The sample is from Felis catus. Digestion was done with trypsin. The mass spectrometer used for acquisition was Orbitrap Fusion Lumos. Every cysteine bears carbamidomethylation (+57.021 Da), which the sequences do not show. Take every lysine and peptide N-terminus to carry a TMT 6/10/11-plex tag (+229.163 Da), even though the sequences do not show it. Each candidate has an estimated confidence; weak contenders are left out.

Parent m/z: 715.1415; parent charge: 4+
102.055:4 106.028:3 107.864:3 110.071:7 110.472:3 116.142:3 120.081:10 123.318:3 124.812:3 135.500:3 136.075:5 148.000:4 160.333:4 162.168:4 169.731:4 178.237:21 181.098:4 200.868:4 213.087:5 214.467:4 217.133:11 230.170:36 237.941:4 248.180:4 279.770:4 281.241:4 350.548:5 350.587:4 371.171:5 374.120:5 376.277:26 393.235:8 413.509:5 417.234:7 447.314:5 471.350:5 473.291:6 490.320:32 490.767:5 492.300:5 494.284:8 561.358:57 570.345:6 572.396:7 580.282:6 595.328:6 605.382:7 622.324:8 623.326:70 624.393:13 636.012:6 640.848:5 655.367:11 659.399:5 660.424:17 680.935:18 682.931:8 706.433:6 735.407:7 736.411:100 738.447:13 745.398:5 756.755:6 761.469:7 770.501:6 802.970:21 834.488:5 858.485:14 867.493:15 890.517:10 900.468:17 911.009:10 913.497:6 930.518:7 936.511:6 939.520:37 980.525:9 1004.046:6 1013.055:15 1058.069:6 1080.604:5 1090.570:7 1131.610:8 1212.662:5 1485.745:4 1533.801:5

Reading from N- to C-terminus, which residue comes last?
Residue: lysine (K).

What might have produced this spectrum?
YTELPFGSEEDLKETVANK
Posterior probability: 99%

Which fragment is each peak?
m/z 376.277: y1
m/z 490.320: y2
m/z 561.358: y3
m/z 660.424: y4
m/z 761.469: y5
m/z 890.517: y6
m/z 624.393: y7^2
m/z 680.935: y8^2
m/z 738.447: y9^2
m/z 802.970: y10^2
m/z 867.493: y11^2
m/z 911.009: y12^2
m/z 939.520: y13^2
m/z 1013.055: y14^2
m/z 393.235: b1
m/z 494.284: b2
m/z 623.326: b3
m/z 736.411: b4
m/z 980.525: b6
m/z 473.291: y2-17
m/z 858.485: y11-18^2
m/z 930.518: y13-18^2
m/z 1004.046: y14-18^2
m/z 1090.570: b15-18^2
m/z 595.328: a3
m/z 374.120: internal EED
m/z 471.350: internal LK
m/z 102.055: immonium E
m/z 120.081: immonium F
m/z 136.075: immonium Y
m/z 230.170: cleaved tag